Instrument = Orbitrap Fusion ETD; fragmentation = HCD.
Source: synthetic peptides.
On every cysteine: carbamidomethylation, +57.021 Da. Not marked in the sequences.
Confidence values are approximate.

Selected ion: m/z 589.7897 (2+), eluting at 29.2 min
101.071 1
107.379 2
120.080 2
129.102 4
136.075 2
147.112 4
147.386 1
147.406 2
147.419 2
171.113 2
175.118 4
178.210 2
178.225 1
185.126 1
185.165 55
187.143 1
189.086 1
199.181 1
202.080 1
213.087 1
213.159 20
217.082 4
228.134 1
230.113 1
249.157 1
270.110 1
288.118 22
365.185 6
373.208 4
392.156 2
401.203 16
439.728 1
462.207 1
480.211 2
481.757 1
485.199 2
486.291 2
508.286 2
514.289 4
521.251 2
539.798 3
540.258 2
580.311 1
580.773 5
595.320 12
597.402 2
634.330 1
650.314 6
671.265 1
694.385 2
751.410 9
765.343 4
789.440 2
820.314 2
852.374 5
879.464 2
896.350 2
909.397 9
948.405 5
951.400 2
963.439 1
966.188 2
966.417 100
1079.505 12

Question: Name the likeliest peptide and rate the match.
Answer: VLGGSDGLDSMK
Certainty: 0.99

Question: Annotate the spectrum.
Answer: 129.102 -> y1-H2O, 147.112 -> y1, 171.113 -> int(LG), 185.165 -> a2, 202.080 -> int(GGS), 213.159 -> b2, 228.134 -> int(LGG), 365.185 -> y3, 462.207 -> y4-H2O, 480.211 -> y4, 540.258 -> y11^2+, 650.314 -> y6, 765.343 -> y7, 852.374 -> y8, 909.397 -> y9, 948.405 -> y10-H2O, 966.417 -> y10, 1079.505 -> y11